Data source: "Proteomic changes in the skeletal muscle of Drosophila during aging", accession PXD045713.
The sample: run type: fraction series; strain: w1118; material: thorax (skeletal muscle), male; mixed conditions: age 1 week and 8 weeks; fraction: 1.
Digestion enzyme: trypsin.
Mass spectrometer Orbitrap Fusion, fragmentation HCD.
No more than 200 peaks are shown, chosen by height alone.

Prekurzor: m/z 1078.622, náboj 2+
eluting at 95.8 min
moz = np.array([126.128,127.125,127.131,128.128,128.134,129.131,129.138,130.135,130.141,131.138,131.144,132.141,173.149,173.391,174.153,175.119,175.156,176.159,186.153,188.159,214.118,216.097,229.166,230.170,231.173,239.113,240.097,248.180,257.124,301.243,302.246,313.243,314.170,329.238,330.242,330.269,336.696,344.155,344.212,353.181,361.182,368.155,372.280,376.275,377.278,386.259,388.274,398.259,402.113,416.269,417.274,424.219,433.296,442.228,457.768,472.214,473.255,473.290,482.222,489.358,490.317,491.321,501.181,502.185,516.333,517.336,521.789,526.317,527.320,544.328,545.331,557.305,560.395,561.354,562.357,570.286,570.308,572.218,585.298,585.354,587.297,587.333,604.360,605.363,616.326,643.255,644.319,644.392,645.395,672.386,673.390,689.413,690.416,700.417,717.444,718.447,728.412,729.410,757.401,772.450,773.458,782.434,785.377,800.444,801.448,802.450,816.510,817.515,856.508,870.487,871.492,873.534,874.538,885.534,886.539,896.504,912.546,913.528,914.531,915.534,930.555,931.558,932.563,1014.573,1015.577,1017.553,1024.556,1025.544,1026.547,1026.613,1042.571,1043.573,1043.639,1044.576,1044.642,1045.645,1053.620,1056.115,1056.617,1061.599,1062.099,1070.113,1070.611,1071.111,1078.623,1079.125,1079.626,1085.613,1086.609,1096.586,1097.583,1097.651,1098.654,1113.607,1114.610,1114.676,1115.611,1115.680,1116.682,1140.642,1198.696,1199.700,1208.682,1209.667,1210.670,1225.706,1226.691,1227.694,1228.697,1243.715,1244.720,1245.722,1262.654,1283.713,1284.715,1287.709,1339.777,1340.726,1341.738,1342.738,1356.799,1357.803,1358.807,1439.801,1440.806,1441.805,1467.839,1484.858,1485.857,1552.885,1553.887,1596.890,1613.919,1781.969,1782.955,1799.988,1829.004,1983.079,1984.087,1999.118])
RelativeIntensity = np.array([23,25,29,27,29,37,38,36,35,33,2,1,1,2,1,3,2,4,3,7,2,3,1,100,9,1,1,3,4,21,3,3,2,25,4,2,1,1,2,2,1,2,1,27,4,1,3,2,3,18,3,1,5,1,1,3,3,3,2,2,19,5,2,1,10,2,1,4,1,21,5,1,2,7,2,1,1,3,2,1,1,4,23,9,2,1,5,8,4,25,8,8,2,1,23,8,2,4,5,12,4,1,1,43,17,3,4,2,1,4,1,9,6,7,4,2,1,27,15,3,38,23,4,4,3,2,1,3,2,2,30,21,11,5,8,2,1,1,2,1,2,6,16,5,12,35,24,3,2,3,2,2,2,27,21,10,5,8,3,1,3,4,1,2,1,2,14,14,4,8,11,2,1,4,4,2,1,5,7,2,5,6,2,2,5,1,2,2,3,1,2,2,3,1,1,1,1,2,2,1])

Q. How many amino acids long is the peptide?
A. Residues: 16.

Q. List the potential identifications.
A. {"(+229.16)-VSQQQIEAIGGVLNNK(+229.16)": "99%"}

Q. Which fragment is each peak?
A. 126.128 = reporter ion | 127.125 = reporter ion | 127.131 = reporter ion | 128.128 = reporter ion | 128.134 = reporter ion | 129.131 = reporter ion | 129.138 = reporter ion | 130.135 = reporter ion | 130.141 = reporter ion | 131.138 = reporter ion | 131.144 = reporter ion | 132.141 = reporter ion 13C | 214.118 = GGV internal | 216.097 = SQ internal | 230.170 = tag ion | 231.173 = tag ion 13C | 257.124 = QQ internal | 301.243 = a1 | 302.246 = a1 13C | 314.170 = IEA internal | 329.238 = b1 | 330.242 = b1 13C | 344.155 = SQQ internal | 376.275 = y1 | 377.278 = y1 13C | 388.274 = a2 | 398.259 = b2-H2O | 416.269 = b2 | 417.274 = b2 13C | 442.228 = QIEA internal | 472.214 = SQQQ internal | 473.290 = y2-NH3 | 490.317 = y2 | 491.321 = y2 13C | 516.333 = a3 | 517.336 = a3 13C | 526.317 = b3-H2O | 527.320 = b3-H2O 13C | 544.328 = b3 | 545.331 = b3 13C | 587.333 = y3-NH3 | 604.360 = y3 | 605.363 = y3 13C | 644.392 = a4 | 645.395 = a4 13C | 672.386 = b4 | 673.390 = b4 13C | 700.417 = y4-NH3 | 717.444 = y4 | 718.447 = y4 13C | 772.450 = a5 | 773.458 = a5 13C | 782.434 = b5-H2O | 800.444 = b5 | 801.448 = b5 13C | 802.450 = b5 13C2 | 816.510 = y5 | 817.515 = y5 13C | 856.508 = y6-NH3 | 873.534 = y6 | 874.538 = y6 13C | 885.534 = a6 | 886.539 = a6 13C | 896.504 = b6-NH3 | 913.528 = b6 | 914.531 = b6 13C | 915.534 = b6 13C2 | 930.555 = y7 | 931.558 = y7 13C | 932.563 = y7 13C2 | 1014.573 = a7 | 1015.577 = a7 13C | 1024.556 = b7-H2O | 1025.544 = b7-NH3 | 1026.547 = b7-NH3 13C | 1026.613 = y8-NH3 | 1042.571 = b7 | 1043.573 = b7 13C | 1043.639 = y8 | 1044.576 = b7 13C2 | 1044.642 = y8 13C | 1045.645 = y8 13C2 | 1070.113 = parent-NH3(2+) | 1078.623 = parent(2+) | 1085.613 = a8 | 1086.609 = a8 13C | 1096.586 = b8-NH3 | 1097.583 = b8-NH3 13C | 1097.651 = y9-NH3 | 1098.654 = y9-NH3 13C | 1113.607 = b8 | 1114.610 = b8 13C | 1114.676 = y9 | 1115.611 = b8 13C2 | 1115.680 = y9 13C | 1116.682 = y9 13C2 | 1198.696 = a9 | 1199.700 = a9 13C | 1208.682 = b9-H2O | 1209.667 = b9-NH3 | 1210.670 = b9-NH3 13C | 1225.706 = y10-H2O | 1226.691 = b9 | 1227.694 = b9 13C | 1228.697 = b9 13C2 | 1243.715 = y10 | 1244.720 = y10 13C | 1245.722 = y10 13C2 | 1283.713 = b10 | 1284.715 = b10 13C | 1339.777 = y11-NH3 | 1340.726 = b11 | 1341.738 = b11 13C | 1342.738 = b11 13C2 | 1356.799 = y11 | 1357.803 = y11 13C | 1358.807 = y11 13C2 | 1439.801 = b12 | 1467.839 = y12-NH3 | 1484.858 = y12 | 1485.857 = y12 13C | 1552.885 = b13

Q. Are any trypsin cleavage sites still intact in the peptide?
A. Zero.

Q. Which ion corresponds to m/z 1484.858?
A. Ion: y12. m/z: 1484.858. Corresponds to the last 12 residues (QIEAIGGVLNNK), charge 1+.

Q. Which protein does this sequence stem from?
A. Deoxyhypusine hydroxylase (nero, Q9V9U4), residues 2 to 17.